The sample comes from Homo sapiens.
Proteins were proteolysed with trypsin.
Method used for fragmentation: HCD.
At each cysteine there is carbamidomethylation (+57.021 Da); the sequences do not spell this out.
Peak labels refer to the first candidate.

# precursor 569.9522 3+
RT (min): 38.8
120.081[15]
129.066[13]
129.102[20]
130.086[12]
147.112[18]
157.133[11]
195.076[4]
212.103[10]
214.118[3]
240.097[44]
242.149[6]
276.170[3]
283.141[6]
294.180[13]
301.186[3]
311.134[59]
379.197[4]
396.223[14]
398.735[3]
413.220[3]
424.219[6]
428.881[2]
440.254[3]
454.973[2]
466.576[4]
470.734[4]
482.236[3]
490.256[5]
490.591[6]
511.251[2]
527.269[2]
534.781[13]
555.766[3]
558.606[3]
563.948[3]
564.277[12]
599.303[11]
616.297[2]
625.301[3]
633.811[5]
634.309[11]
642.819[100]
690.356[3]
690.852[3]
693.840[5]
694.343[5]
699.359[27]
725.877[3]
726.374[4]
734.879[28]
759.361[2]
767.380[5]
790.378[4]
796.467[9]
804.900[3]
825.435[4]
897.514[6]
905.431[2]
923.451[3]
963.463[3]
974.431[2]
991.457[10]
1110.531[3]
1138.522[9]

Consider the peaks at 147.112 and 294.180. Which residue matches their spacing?
A difference of 147.068 is observed; it matches phenylalanine (F), residue mass 147.068.

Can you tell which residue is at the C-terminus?
Residue: lysine (K).

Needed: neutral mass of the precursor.
In daltons, 1706.835, from (m/z − 1.00728) × 3.

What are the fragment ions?
642.819 y11^2
311.134 b3
240.097 b2
734.879 y13^2
699.359 y12^2
129.102 y1-18
147.112 y1
120.081 F immonium
396.223 a4
534.781 y9^2
294.180 y2
564.277 prec-17^3
130.086 y1-17
634.309 b12^2
599.303 y10^2
212.103 a2
424.219 b4
283.141 a3
490.591 y13^3 M+1
633.811 y11-18^2
490.256 y13^3
726.374 y13-18^2 M+1
470.734 y8^2
466.576 y12^3
825.435 y7
690.852 y12-17^2
625.301 b12-18^2
413.220 y7^2
725.877 y13-18^2
276.170 y2-18
690.356 y12-18^2
563.948 prec-18^3
511.251 b5

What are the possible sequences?
- (pyro)-QQAISEKDRGNGFFK (confident)